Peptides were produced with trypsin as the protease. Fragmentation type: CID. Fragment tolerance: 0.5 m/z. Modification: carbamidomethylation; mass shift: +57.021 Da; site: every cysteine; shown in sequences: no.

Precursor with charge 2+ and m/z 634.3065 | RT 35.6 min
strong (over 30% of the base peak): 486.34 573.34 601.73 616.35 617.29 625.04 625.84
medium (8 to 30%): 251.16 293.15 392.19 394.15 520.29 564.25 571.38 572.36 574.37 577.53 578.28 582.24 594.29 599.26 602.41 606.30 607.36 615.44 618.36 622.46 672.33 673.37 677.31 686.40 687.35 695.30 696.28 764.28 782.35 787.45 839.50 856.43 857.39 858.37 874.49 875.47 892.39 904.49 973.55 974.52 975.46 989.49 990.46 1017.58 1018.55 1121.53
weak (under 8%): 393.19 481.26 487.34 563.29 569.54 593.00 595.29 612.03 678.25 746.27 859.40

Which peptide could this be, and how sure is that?
YDDSTLSPELK (confidence 99%)

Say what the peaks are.
486.34: y4
573.34: y5
686.40: y6
787.45: y7
874.49: y8
989.49: y9
394.15: b3
481.26: b4
582.24: b5
695.30: b6
782.35: b7
1121.53: b10
564.25: b5-H2O
677.31: b6-H2O
764.28: b7-H2O
251.16: a2
625.04: prec-H2O++
487.34: y4 isotope
574.37: y5 isotope
687.35: y6 isotope
990.46: y9 isotope